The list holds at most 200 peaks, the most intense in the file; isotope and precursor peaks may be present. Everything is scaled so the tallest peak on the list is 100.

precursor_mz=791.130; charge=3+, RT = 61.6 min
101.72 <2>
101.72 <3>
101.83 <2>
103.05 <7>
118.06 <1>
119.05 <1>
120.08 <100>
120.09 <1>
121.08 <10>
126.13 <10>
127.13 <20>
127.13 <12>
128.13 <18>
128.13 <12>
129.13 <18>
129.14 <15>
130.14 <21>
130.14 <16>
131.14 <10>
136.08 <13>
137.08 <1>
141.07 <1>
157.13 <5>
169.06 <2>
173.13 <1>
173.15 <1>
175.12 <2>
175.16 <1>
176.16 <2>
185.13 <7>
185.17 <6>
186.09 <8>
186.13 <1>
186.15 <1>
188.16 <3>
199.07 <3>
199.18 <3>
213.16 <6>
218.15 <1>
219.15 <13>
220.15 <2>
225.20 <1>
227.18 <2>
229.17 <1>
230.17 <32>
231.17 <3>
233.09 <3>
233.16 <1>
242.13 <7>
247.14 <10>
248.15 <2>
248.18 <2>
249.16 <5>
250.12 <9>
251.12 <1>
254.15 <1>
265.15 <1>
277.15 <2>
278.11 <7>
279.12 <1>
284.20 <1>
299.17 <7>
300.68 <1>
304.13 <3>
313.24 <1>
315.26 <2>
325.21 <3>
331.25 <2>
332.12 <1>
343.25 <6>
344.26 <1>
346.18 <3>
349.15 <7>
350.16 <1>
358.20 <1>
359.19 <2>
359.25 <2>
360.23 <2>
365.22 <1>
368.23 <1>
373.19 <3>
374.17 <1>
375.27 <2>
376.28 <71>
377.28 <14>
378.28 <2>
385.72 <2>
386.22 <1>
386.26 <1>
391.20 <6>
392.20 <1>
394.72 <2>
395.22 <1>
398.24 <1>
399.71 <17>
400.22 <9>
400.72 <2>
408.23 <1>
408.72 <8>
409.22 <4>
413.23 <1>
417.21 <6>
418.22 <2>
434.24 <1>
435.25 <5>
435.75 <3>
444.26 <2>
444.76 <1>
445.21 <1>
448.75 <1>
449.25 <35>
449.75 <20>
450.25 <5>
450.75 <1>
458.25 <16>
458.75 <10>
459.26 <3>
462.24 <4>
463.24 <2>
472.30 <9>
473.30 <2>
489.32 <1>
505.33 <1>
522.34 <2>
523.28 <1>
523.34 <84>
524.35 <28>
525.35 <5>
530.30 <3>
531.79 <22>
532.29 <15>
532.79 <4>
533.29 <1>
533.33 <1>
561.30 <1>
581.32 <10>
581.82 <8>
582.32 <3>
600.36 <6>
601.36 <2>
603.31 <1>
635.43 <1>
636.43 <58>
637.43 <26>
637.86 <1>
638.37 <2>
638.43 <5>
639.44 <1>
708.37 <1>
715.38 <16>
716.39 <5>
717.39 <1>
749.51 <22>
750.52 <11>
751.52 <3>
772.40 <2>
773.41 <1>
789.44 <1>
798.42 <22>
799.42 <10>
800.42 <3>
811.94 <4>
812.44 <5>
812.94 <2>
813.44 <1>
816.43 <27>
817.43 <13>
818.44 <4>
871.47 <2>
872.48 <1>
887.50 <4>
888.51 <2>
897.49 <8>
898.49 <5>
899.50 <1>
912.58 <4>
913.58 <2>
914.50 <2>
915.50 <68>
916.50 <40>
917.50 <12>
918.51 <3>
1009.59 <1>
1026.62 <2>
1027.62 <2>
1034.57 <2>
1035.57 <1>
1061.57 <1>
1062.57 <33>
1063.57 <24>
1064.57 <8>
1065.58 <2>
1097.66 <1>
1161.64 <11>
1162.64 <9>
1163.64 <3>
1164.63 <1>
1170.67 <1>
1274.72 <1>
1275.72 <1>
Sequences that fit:
1. [+229.1629]-LEQDTVFVLANYILFK[+229.1629] | 99%
Mods: a TMT 6/10/11-plex tag on the N-terminus and a TMT 6/10/11-plex tag on K16; Intensity explained: 77%; Backbone bonds with an ion: 15 of 15; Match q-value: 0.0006; Organism: Mus musculus; Neutral mass: 2370.368 Da
Fragment matches: 120.08 imm F, 121.08 imm F iso1, 126.13 tag reporter, 127.13 tag reporter, 127.13 tag reporter, 128.13 tag reporter, 128.13 tag reporter, 129.13 tag reporter, 129.14 tag reporter, 130.14 tag reporter, 130.14 tag reporter, 131.14 tag reporter, 136.08 imm Y, 137.08 imm Y iso1, 157.13 int. LA-CO, 185.13 int. LA, 185.17 int. VL-CO, 186.09 int. AN, 186.13 int. LA iso1, 199.18 int. IL-CO, 213.16 int. VL, 219.15 int. VF-CO, 220.15 int. VF-CO iso1, 227.18 int. IL, 230.17 intact tag, 231.17 intact tag iso1, 247.14 int. VF, 248.15 int. VF iso1, 249.16 int. YI-CO, 250.12 int. NY-CO, 251.12 int. NY-CO iso1, 277.15 int. YI, 278.11 int. NY, 279.12 int. NY iso1, 284.20 int. VLA, 299.17 int. LAN, 315.26 a1, 343.25 b1, 344.26 b1 iso1, 349.15 int. ANY, 350.16 int. ANY iso1, 359.25 y1-NH3, 360.23 int. FVL, 376.28 y1, 377.28 y1 iso1, 378.28 y1 iso2, 391.20 int. NYI, 392.20 int. NYI iso1, 398.24 int. VLAN, 462.24 int. LANY, 463.24 int. LANY iso1, 472.30 b2, 473.30 b2 iso1, 505.33 y2-H2O, 523.34 y2, 524.35 y2 iso1, 525.35 y2 iso2, 600.36 b3, 601.36 b3 iso1, 636.43 y3, 637.43 y3 iso1, 638.43 y3 iso2, 639.44 y3 iso3, 715.38 b4, 716.39 b4 iso1, 717.39 b4 iso2, 749.51 y4, 750.52 y4 iso1, 751.52 y4 iso2, 798.42 b5-H2O, 799.42 b5-H2O iso1, 800.42 b5-H2O iso2, 816.43 b5, 817.43 b5 iso1, 818.44 b5 iso2, 887.50 a6, 888.51 a6 iso1, 897.49 b6-H2O, 898.49 b6-H2O iso1, 899.50 b6-H2O iso2, 912.58 y5, 913.58 y5 iso1, 915.50 b6, 916.50 b6 iso1, 917.50 b6 iso2, 918.51 b6 iso3, 1009.59 y6-NH3, 1026.62 y6, 1027.62 y6 iso1, 1034.57 a7, 1035.57 a7 iso1, 1062.57 b7, 1063.57 b7 iso1, 1064.57 b7 iso2, 1065.58 b7 iso3, 1097.66 y7, 1161.64 b8, 1162.64 b8 iso1, 1163.64 b8 iso2, 1274.72 b9, 1275.72 b9 iso1

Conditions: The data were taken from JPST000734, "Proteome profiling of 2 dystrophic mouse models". Organism: Mus musculus. Sample details: strain: C57BL/6 background; material: tibialis anterior muscle; health: mixed: healthy and Duchenne muscular dystrophy models; time: 16 weeks of age; multiplexed genotypes: wild type, mdx, mdx52 (3 mice each); fraction: IEF fraction 37. Enzymatic digestion was performed using trypsin. MS/MS on Q Exactive, fragmentation by HCD.